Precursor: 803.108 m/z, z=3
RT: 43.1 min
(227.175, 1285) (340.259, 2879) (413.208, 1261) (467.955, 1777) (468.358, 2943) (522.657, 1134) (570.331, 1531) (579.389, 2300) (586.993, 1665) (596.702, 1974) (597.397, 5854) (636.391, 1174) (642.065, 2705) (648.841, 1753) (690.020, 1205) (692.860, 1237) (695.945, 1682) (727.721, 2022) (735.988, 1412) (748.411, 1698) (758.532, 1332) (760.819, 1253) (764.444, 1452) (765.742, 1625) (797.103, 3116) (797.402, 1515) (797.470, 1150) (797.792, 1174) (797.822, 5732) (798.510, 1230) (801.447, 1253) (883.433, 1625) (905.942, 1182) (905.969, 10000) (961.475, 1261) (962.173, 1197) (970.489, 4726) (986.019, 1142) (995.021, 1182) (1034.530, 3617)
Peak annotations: y16 2+ at 905.97, y17 2+ +E at 970.49, y18 2+ +K at 1034.53, y18 3+ at 690.02, y19 3+ +L at 727.72, b2 +LL at 227.18, b3 +L at 340.26, b4 +K at 468.36, b5 +E at 597.40, y17-H2O 2+ at 961.48, b5-H2O at 579.39, b12-H2O 2+ at 648.84, parent-H2O 3+ at 797.10
Peptide: LLLKEPMTVSSDQMAKLRSLF (60%)
Observed mass: 2406.302 Da

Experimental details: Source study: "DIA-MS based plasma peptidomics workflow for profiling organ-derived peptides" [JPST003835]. The sample was prepared from Mus musculus. Conditions of this sample: material: muscle; extract: endogenous peptide extract. Prep note: protease digestion skipped. For these measurements the instrument was timsTOF HT.